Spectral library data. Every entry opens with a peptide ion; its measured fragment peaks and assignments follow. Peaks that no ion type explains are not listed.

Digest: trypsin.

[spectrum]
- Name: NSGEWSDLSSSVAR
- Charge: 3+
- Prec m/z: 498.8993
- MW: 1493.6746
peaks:
  (185.06,196) [b2-NH3]
  (202.08,392) [b2]
  (229.14,327) [y2-NH3]
  (246.15,172) [y2]
  (259.11,229) [b3]
  (274.11,237) [int. SGE]
  (328.20,205) [y3-NH3]
  (345.23,303) [y3]
  (432.24,196) [y4]
  (501.28,139) [y5-H2O]
  (519.29,565) [y5]
  (574.23,139) [b5]
  (588.30,139) [y6-H2O]
  (606.32,999) [y6]
  (719.39,229) [y7]
  (834.40,196) [y8]
  (921.46,139) [y9]
Probability: 0.98

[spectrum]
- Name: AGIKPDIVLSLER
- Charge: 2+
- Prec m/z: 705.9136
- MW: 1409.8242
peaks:
  (84.08,470) [K-NH3 immonium]
  (175.13,892) [y1]
  (617.37,625) [y5]
  (716.42,358) [y6]
  (829.51,812) [y7]
  (944.58,180) [y8]
  (1041.60,999) [y9]
Probability: 0.99

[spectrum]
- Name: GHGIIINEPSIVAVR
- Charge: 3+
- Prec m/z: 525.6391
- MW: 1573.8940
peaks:
  (167.09,356) [a2]
  (195.09,999) [b2]
  (252.11,701) [b3]
  (280.17,327) [int. PSI-H2O]
  (298.18,290) [int. PSI]
  (300.19,218) [int. SIV]
  (328.19,219) [y3-NH3]
  (337.20,558) [a4]
  (345.23,512) [y3]
  (365.20,519) [b4]
  (444.29,556) [y4]
  (478.27,628) [b5]
  (557.38,661) [y5]
  (591.38,340) [b6]
  (644.42,519) [y6]
  (705.40,399) [b7]
  (741.45,930) [y7]
  (984.57,265) [y9]
Probability: 0.99

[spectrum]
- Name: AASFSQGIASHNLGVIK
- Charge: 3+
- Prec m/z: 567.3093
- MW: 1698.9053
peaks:
  (115.09,870) [a2]
  (120.08,999) [F immonium]
  (143.09,931) [b2]
  (147.12,623) [y1]
  (230.12,432) [b3]
  (260.20,635) [y2]
  (377.19,247) [b4]
  (416.29,265) [y4]
  (517.32,248) [y10-H2O 2+]
  (643.42,433) [y6]
  (712.35,308) [b15-NH3 2+]
  (867.50,633) [y8]
  (938.55,439) [y9]
  (1051.61,248) [y10]
  (1108.66,432) [y11]
Probability: 0.99